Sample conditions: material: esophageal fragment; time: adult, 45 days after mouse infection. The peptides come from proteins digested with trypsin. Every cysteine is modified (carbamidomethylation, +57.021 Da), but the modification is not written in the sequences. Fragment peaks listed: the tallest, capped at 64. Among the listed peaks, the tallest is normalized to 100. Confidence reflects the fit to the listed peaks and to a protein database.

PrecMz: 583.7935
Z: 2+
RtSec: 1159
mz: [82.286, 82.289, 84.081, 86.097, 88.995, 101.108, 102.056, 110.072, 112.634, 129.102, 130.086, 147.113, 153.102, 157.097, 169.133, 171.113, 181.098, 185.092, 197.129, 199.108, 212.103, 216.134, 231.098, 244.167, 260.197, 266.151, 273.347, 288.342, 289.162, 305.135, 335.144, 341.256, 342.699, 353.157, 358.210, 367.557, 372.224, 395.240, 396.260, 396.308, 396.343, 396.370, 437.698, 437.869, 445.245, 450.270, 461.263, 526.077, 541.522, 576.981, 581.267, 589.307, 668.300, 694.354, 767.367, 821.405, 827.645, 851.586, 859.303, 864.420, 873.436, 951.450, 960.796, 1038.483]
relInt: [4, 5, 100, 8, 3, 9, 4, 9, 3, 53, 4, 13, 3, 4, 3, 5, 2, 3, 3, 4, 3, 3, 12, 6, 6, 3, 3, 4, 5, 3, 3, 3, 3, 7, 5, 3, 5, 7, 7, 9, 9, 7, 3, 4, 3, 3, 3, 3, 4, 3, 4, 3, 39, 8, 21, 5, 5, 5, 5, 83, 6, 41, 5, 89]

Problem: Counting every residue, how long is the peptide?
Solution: 11 residues.

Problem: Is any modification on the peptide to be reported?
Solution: No, nothing to report.

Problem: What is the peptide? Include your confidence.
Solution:
1) KSSPVSYEGGR, very high, 99%

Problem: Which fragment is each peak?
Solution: 84.081 -> imm K-17, 1038.483 -> y10, 864.420 -> y8, 951.450 -> y9, 668.300 -> y6, 767.367 -> y7, 101.108 -> a1, 289.162 -> y3, 102.056 -> imm E, 581.267 -> y5, 199.108 -> b2-17, 157.097 -> int(SP-28), 169.133 -> int(PV-28), 216.134 -> b2, 197.129 -> int(PV), 185.092 -> int(SP)